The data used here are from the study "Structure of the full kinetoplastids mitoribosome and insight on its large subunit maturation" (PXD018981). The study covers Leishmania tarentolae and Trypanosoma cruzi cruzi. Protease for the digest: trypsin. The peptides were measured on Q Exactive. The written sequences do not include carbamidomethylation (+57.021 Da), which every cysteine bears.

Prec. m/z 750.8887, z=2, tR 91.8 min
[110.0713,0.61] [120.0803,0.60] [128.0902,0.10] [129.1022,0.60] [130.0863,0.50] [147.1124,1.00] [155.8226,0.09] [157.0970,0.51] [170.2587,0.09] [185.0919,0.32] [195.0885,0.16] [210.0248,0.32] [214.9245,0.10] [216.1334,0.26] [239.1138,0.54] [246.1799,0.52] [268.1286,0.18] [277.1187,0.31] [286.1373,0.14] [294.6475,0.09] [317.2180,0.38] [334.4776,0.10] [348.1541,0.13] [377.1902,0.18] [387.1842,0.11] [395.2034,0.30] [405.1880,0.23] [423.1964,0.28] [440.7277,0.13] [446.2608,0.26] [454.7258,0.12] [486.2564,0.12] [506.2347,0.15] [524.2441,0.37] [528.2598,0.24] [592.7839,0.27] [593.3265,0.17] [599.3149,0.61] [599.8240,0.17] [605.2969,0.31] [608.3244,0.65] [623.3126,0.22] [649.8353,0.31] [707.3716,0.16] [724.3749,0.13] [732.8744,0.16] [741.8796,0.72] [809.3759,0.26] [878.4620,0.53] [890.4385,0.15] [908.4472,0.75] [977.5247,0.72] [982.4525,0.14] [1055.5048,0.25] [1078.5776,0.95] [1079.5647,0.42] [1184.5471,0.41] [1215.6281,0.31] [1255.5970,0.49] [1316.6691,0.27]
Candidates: {"SPTHTVEGVFEAVK": "99%"}
PTMs: none
Formula: C67H105N17O22
Monoisotopic mass: 1499.7620 Da
Matched intensity: 86%
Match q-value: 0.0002
Precursor neutral mass: 1499.763 Da
Labelled peaks: 110.0713 (imm H), 120.0803 (imm F), 129.1022 (y1-18), 130.0863 (y1-17), 147.1124 (y1), 157.0970 (a2), 185.0919 (b2), 239.1138 (internal-TH), 246.1799 (y2), 268.1286 (b3-18), 277.1187 (internal-FE), 286.1373 (b3), 317.2180 (y3), 348.1541 (internal-FEA), 387.1842 (internal-TVEG), 395.2034 (a4), 405.1880 (b8^2+), 423.1964 (b4), 446.2608 (y4), 454.7258 (b9^2+), 506.2347 (b5-18), 524.2441 (b5), 528.2598 (b10^2+), 592.7839 (b11^2+), 593.3265 (y5), 599.3149 (y11-18^2+), 605.2969 (b6-18), 608.3244 (y11^2+), 623.3126 (b6), 649.8353 (y12-18^2+), 707.3716 (y13^2+), 741.8796 (prec-18^2+), 809.3759 (b8), 878.4620 (y8), 890.4385 (b9-18), 908.4472 (b9), 977.5247 (y9), 1055.5048 (b10), 1078.5776 (y10), 1184.5471 (b11), 1215.6281 (y11), 1255.5970 (b12), 1316.6691 (y12)